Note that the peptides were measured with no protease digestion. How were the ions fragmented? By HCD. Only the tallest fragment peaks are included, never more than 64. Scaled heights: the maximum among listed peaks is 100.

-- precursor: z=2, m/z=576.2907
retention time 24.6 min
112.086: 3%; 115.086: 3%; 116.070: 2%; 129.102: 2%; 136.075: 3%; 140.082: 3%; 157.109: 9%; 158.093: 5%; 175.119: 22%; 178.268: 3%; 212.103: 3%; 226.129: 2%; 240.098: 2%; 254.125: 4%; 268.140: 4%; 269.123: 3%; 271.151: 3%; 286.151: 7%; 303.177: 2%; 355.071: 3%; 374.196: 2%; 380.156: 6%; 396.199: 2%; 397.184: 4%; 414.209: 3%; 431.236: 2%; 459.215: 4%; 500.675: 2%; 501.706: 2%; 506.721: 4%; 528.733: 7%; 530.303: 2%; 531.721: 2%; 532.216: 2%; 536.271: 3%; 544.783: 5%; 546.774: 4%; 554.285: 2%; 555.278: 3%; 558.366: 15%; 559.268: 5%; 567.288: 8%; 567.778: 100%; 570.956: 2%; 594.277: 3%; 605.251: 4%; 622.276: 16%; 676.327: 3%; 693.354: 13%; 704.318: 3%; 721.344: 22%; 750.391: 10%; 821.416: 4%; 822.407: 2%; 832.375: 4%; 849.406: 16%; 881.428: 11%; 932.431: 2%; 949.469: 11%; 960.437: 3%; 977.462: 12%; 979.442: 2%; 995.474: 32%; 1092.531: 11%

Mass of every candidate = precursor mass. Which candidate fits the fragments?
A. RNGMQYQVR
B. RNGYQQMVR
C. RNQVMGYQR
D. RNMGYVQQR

D, namely RNMGYVQQR. Match counts for b and y ions: 6 for A, 5 for B, 7 for C and 13 for D.

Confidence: secure, 99%
Annotation: 112.086 (R-NH3 immonium) | 136.075 (Y immonium) | 157.109 (y1-H2O) | 158.093 (y1-NH3) | 175.119 (y1) | 254.125 (b2-NH3) | 271.151 (b2) | 286.151 (y2-NH3) | 303.177 (y2) | 374.196 (a3) | 414.209 (y3-NH3) | 431.236 (y3) | 459.215 (b4) | 530.303 (y4) | 567.288 (precursor-H2O 2+) | 567.778 (precursor-NH3 2+) | 594.277 (a5) | 605.251 (b5-NH3) | 622.276 (b5) | 693.354 (a6) | 704.318 (b6-NH3) | 721.344 (b6) | 750.391 (y6) | 832.375 (b7-NH3) | 849.406 (b7) | 881.428 (y7) | 949.469 (a8) | 960.437 (b8-NH3) | 977.462 (b8) | 995.474 (y8)